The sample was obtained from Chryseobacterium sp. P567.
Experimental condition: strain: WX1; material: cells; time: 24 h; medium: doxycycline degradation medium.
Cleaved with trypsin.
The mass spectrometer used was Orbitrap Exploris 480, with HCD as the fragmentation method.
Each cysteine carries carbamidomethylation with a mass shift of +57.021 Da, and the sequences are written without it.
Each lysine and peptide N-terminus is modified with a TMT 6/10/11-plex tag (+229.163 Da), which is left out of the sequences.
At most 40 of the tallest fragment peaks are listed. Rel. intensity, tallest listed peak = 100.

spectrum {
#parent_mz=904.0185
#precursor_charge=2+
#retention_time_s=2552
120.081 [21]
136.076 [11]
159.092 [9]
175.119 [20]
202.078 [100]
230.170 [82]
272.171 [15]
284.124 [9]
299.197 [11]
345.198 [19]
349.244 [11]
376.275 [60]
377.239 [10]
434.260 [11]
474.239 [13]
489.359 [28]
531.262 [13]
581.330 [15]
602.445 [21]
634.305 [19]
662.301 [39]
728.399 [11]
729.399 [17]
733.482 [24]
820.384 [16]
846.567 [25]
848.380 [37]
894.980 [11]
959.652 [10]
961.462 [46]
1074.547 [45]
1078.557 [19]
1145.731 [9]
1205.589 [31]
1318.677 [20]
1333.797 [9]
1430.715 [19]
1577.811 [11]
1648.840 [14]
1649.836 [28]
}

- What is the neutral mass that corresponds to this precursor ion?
  1806.022 Da [(m/z − 1.00728) × 2].

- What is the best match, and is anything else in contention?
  {"DEGMWLLMLIK": 0.99}

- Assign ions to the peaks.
  376.275: y(1)+, 489.359: y(2)+, 602.445: y(3)+, 733.482: y(4)+, 846.567: y(5)+, 959.652: y(6)+, 1145.731: y(7)+, 1333.797: y(9)+, 345.198: b(1)+, 474.239: b(2)+, 531.262: b(3)+, 662.301: b(4)+, 848.380: b(5)+, 961.462: b(6)+, 1074.547: b(7)+, 1205.589: b(8)+, 1318.677: b(9)+, 634.305: a(4)+, 820.384: a(5)+, 159.092: imm W, 230.170: whole tag

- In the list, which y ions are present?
  y1, y2, y3, y4, y5, y6, y7 and y9.

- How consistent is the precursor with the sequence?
  A theoretical m/z of 904.0167 puts the error at +1.9 ppm.